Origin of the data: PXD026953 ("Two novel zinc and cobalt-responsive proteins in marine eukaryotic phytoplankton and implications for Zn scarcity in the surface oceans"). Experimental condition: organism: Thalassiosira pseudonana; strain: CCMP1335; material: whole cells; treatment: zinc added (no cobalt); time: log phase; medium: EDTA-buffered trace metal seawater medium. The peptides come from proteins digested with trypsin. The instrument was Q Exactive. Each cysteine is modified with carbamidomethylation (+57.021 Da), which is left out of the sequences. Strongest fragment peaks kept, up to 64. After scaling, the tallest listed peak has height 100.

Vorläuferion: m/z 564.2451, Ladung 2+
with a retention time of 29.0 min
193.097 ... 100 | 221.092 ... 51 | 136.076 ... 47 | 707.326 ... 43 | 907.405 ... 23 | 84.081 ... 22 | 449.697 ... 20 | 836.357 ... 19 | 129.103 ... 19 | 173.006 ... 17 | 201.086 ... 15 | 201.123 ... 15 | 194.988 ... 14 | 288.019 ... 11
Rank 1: GYAESEGDATK [90%]
PTMs: none | Molecular formula: C46H70N12O21 | Calculated monoisotopic mass: 1126.4778 Da | Cleavages seen: 3 of 10 | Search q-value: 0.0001 | From protein: Uncharacterized protein (THAPSDRAFT_24965, B8CD32) | Position in protein: 148-158 | Precursor neutral mass: 1126.476 Da | Order not shown by the fragments: G1-Y2, S5-K11
Annotation:
707.326	y7
836.357	y8
907.405	y9
221.092	b2
129.103	y1-H2O
193.097	a2
201.086	int AE
84.081	Imm-K-NH3
136.076	Imm-Y